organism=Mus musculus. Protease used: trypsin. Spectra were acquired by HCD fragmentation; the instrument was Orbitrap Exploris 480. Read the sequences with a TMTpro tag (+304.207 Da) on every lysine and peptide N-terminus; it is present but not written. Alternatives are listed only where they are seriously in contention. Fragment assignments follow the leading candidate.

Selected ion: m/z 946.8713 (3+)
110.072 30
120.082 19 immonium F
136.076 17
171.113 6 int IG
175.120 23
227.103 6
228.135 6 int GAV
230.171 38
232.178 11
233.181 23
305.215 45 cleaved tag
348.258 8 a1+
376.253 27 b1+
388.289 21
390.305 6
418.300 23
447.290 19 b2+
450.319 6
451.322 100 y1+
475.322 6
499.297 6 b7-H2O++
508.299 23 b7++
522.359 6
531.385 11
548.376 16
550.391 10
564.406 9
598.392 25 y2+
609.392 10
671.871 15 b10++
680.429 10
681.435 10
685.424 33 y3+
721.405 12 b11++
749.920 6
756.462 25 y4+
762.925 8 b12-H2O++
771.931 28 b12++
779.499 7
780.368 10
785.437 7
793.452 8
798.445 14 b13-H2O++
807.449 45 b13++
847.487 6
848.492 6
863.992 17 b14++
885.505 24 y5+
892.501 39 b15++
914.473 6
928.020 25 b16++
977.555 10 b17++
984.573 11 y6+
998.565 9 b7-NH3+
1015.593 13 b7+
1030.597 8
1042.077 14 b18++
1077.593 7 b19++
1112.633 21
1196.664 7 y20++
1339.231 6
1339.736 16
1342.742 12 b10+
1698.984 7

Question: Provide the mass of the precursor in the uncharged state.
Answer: 2837.592 Da, obtained as 3 × (m/z − 1.00728).

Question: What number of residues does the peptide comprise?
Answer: A total of 22 residues.

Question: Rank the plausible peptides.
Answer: AAPLSRDPTEVTAIGAVEASFK
P(correct): 0.99

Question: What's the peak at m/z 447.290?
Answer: It is b2+ at m/z 447.290: the first 2 residues (AA), charge 1+.

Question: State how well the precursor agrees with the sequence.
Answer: The theoretical m/z is 946.8667, which gives an error of +4.8 ppm.

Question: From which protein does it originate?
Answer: Pyruvate kinase PKLR (Pklr, P53657), residues 444 to 465.